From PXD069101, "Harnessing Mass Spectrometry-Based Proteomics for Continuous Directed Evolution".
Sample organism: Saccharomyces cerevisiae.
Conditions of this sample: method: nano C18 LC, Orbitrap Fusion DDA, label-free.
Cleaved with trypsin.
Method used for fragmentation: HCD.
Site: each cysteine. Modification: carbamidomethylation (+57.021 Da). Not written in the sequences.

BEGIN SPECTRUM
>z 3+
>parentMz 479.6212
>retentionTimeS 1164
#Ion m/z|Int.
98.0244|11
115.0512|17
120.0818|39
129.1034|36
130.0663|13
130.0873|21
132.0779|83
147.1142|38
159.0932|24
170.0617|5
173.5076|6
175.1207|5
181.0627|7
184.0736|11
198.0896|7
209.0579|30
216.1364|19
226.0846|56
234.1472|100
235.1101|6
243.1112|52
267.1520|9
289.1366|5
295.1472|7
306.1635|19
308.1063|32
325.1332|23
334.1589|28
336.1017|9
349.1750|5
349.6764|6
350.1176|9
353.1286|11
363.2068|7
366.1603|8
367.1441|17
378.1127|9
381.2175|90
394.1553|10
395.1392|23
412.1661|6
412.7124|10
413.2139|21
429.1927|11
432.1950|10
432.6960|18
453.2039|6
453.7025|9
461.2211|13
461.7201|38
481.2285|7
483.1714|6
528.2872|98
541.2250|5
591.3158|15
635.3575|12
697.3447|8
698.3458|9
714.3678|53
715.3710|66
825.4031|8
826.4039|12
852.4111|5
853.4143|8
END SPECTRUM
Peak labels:
147.1142	y1
129.1034	y1-H2O
130.0873	y1-NH3
Best candidate: KTVTSLDVVYALK
Confidence: 0.60
Close rivals: none found
Neutral mass: 1435.842 Da